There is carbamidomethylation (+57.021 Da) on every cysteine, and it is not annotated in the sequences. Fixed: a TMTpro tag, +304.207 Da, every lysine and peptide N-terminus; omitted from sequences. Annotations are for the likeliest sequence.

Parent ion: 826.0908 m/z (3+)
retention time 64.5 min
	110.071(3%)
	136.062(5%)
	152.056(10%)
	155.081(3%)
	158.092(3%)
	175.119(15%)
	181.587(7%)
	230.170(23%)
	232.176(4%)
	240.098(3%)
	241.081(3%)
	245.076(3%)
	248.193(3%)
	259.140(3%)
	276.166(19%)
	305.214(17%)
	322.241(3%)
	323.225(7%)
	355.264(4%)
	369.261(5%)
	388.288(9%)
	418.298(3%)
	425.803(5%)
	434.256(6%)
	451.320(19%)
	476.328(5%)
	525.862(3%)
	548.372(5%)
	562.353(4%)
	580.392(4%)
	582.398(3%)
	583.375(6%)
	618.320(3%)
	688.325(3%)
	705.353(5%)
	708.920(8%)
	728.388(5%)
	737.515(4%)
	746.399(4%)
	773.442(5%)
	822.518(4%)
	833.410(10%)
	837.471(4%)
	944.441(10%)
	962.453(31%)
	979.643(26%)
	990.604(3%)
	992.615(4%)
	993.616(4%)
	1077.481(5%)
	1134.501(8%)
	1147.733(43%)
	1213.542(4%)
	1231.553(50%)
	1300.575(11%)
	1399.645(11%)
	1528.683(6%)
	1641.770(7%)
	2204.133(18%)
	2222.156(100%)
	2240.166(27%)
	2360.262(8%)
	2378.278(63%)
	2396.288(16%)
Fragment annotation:
1231.553: y11+
1147.733: b5-H3PO4+
962.453: y8+
979.643: b3+
276.166: y2+
305.214: tag ion
175.119: y1+
1300.575: y12-H3PO4+
1399.645: y13-H3PO4+
833.410: y7+
944.441: y8-H2O+
1134.501: y10+
708.920: b8-H3PO4++
1641.770: y15-H3PO4+
1528.683: y14-H3PO4+
705.353: y6+
369.261: b1++
1077.481: y9+
425.803: b2++
773.442: b9-H3PO4++
1213.542: y11-H2O+
837.471: b10-H3PO4++
737.515: b1+
158.092: y1-NH3+
155.081: internal-PG
245.076: internal-DE
688.325: y6-NH3+
259.140: y2-NH3+
618.320: y5+
Sequences that fit:
  KLEVS[+79.9663]PGDEQSNVETR (99%)
Modifications: phosphorylation on S5 | Elemental formula: C89[13C]14H173N24[15N]4O39P | Precursor error: +0.1 ppm | Bonds covered: 12 of 15 | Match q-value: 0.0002 | Source protein: Guanine nucleotide-binding protein-like 3 (Gnl3, Q8CI11)

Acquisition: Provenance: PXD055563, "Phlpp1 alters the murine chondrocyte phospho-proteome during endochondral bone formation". The analysed material came from Mus musculus. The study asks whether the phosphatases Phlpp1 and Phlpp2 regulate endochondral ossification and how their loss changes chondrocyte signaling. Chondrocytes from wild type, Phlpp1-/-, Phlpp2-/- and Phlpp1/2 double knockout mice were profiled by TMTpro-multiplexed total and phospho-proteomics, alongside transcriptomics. Experimental condition: material: chondrocytes; extract: phosphopeptide enriched (Fe-NTA); fraction: 08. Peptides were generated by digestion with trypsin. MS used: Orbitrap Fusion Lumos.